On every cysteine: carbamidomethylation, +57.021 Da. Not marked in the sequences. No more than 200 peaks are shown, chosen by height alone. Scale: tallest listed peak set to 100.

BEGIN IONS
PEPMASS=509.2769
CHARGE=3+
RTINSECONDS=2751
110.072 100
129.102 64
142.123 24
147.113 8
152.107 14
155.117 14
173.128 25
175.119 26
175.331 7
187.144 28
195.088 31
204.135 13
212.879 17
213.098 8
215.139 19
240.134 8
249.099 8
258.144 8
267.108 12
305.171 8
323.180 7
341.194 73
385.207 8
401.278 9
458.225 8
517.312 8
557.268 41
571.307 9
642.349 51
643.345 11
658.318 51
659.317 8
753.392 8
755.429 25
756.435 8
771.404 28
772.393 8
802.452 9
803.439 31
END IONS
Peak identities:
m/z 147.113: y1+
m/z 204.135: y2+
m/z 341.194: y3+
m/z 557.268: y5+
m/z 658.318: y6+
m/z 771.404: y7+
m/z 258.144: b2+
m/z 571.307: b5+
m/z 642.349: b6+
m/z 755.429: b7+
m/z 129.102: y1-H2O+
m/z 323.180: y3-H2O+
m/z 753.392: y7-H2O+
m/z 240.134: b2-H2O+
m/z 187.144: LT-CO internal
m/z 195.088: HG internal
m/z 215.139: LT internal
m/z 249.099: EH-H2O internal
m/z 267.108: EH internal
m/z 385.207: ELAA internal
m/z 110.072: H immonium
m/z 659.317: y6+ isotope
m/z 756.435: b7+ isotope
Peptide: KEELAAILTSEHGK - 99%
Modified residues: none
Intensity explained: 73%
Neutral mass: 1524.809 Da

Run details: Material from Microbacterium sp. LEw-1055 was analysed. Proteolysis: trypsin. Mass spectrometer: Q Exactive HF.